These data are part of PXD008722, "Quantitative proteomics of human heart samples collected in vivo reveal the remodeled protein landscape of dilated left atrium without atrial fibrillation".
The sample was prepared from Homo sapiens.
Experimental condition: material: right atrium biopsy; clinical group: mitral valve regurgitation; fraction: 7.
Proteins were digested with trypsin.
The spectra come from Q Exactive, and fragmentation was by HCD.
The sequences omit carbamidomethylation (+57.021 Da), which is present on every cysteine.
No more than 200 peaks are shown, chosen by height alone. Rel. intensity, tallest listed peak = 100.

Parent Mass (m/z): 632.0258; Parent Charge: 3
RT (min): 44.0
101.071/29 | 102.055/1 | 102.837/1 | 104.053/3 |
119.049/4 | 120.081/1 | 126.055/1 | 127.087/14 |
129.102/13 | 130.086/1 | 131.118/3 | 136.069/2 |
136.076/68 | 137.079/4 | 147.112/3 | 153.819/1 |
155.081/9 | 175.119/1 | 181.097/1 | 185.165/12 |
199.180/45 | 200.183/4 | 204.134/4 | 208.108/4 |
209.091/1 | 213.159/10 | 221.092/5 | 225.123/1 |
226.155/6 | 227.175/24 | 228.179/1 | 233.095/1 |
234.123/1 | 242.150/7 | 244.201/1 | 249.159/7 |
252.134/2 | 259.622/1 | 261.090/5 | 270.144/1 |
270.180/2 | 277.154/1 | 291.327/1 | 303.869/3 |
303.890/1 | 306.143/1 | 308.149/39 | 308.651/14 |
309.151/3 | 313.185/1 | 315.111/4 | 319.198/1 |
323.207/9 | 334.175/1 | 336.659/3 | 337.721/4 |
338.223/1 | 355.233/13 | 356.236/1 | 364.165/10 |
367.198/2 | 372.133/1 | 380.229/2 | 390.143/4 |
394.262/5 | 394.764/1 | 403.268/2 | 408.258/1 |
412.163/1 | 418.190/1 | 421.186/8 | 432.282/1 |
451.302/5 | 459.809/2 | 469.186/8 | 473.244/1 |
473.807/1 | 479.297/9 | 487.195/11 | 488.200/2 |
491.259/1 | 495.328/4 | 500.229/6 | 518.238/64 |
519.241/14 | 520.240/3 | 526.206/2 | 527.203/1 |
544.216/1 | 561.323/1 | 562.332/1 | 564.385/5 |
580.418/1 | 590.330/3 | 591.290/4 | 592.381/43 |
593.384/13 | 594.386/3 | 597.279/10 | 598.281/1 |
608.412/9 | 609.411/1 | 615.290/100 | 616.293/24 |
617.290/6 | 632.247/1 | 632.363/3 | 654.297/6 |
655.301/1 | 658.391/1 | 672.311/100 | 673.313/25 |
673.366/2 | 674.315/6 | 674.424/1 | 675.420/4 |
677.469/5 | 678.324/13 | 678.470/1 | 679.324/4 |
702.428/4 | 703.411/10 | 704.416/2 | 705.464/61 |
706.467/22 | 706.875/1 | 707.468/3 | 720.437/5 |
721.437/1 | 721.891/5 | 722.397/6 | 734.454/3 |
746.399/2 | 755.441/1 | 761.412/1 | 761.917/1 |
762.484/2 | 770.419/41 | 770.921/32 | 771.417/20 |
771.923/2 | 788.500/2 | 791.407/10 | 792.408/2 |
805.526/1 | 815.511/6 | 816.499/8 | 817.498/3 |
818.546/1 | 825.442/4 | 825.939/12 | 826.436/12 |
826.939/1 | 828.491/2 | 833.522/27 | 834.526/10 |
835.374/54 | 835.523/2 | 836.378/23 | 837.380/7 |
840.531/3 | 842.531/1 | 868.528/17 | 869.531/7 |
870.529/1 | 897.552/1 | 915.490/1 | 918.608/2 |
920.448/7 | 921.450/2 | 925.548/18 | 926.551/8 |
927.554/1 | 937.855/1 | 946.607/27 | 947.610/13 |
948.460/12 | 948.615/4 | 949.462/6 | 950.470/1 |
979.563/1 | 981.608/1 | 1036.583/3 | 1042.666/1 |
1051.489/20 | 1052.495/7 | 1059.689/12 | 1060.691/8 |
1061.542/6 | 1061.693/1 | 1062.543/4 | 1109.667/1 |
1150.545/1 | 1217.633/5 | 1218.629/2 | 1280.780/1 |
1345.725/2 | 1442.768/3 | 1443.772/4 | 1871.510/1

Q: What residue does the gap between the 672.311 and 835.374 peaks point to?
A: Gap of 163.063 observed, consistent with residue mass 163.063 for tyrosine (Y).

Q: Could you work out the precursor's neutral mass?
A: It comes to 1893.056 Da, via (m/z − 1.00728) × 3.

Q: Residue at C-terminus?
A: Lysine, written K.

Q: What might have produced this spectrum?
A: LLQPPKGVLLYGPPGCGK
Conf.: 99%

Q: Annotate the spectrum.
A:
101.071  Imm-Q
127.087  GP-CO internal
129.102  y1-H2O
130.086  y1-NH3
136.076  Imm-Y
137.079  Imm-Y iso1
147.112  y1
155.081  GP internal
185.165  VL-CO internal
199.180  a2
200.183  a2 iso1
204.134  y2
213.159  VL internal
221.092  YG internal
226.155  PK internal
227.175  b2
228.179  b2 iso1
242.150  LQ internal
249.159  LY-CO internal
252.134  GPP internal
259.622  y5++
270.180  GVL internal
277.154  LY internal
308.149  y6++
308.651  y6++ iso1
309.151  y6++ iso2
315.111  PGC internal
323.207  PPK internal
334.175  LYG internal
336.659  y7++
355.233  b3
356.236  b3 iso1
364.165  y3
372.133  PGCG internal
380.229  PPKG internal
408.258  b8-H2O++
412.163  PPGC internal
418.190  y8++
421.186  y4
469.186  PPGCG internal
473.807  b9++
479.297  PPKGV internal
495.328  PKGVL internal
518.238  y5
519.241  y5 iso1
520.240  y5 iso2
592.381  PPKGVL internal
593.384  PPKGVL internal iso1
594.386  PPKGVL internal iso2
608.412  PKGVLL internal
609.411  PKGVLL internal iso1
615.290  y6
616.293  y6 iso1
672.311  y7
673.313  y7 iso1
673.366  y13++
674.315  y7 iso2
721.891  y14++
722.397  y14++ iso1
734.454  b7
770.419  y15++
770.921  y15++ iso1
771.417  y15++ iso2
771.923  y15++ iso3
805.526  a8
815.511  b8-H2O
816.499  b8-NH3
817.498  b8-NH3 iso1
825.939  y16-NH3++
826.436  y16-NH3++ iso1
826.939  y16-NH3++ iso2
833.522  b8
834.526  b8 iso1
835.374  y8
835.523  b8 iso2
836.378  y8 iso1
837.380  y8 iso2
918.608  a9
946.607  b9
947.610  b9 iso1
948.460  y9
948.615  b9 iso2
949.462  y9 iso1
950.470  y9 iso2
1042.666  b10-NH3
1059.689  b10
1060.691  b10 iso1
1061.542  y10
1061.693  b10 iso2
1062.543  y10 iso1
1217.633  y12
1218.629  y12 iso1
1345.725  y13
1442.768  y14
1443.772  y14 iso1

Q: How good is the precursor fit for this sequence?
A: The deviation from the calculated m/z of 632.0255 is +0.5 ppm.